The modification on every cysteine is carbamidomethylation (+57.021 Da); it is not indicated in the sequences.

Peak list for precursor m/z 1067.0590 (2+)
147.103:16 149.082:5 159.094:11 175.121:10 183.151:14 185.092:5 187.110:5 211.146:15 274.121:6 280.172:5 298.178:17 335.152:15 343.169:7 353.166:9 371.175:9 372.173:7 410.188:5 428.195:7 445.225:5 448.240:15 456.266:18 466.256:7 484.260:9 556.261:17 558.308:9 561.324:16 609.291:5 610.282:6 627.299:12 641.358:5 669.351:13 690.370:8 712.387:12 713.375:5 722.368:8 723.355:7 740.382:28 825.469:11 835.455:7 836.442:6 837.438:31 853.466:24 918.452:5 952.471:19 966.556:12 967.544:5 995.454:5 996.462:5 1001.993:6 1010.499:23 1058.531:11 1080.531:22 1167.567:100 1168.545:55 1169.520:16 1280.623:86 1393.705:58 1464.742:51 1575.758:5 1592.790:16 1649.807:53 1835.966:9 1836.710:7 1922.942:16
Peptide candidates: {"LPSWGQALLSQDFELLCR": "99%"}
Chemical formula: C96H149N25O28S | Theoretical neutral mass: 2132.0725 Da | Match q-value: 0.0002 | From protein: Melanotransferrin (MELTF, P08582) | Neutral mass: 2132.103 Da | Peptide ends: one end was not made by the enzyme | Residues whose order the peaks leave open: none
Marked peaks: 175.121 [y1]; 335.152 [y2]; 448.240 [y3]; 561.324 [y4]; 690.370 [y5]; 837.438 [y6]; 952.471 [y7]; 1080.531 [y8]; 1167.567 [y9]; 1280.623 [y10]; 1393.705 [y11]; 1464.742 [y12]; 1592.790 [y13]; 1649.807 [y14]; 1835.966 [y15]; 918.452 [y15++]; 1922.942 [y16]; 1010.499 [y17++]; 211.146 [b2]; 298.178 [b3]; 484.260 [b4]; 669.351 [b6]; 740.382 [b7]; 853.466 [b8]; 966.556 [b9]; 1575.758 [y13-NH3]; 1001.993 [y17-NH3++]; 280.172 [b3-H2O]; 466.256 [b4-H2O]; 722.368 [b7-H2O]; 723.355 [b7-NH3]; 835.455 [b8-H2O]; 836.442 [b8-NH3]; 183.151 [a2]; 456.266 [a4]; 712.387 [a7]; 825.469 [a8]; 1058.531 [precursor-NH3++]; 185.092 [int(PS)]; 274.121 [int(SW)]; 353.166 [int(PSW-H2O)]; 371.175 [int(PSW)]; 372.173 [int(WGQ)]; 428.195 [int(PSWG)]; 556.261 [int(PSWGQ)]; 627.299 [int(PSWGQA)]; 159.094 [imm. W]

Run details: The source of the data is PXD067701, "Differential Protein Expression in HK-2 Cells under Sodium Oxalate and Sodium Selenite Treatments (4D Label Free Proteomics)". Material from Homo sapiens was analysed. The sample: strain: HK-2; material: cells. Proteolysis was carried out with trypsin. The instrument was Q Exactive, and the fragmentation method was HCD.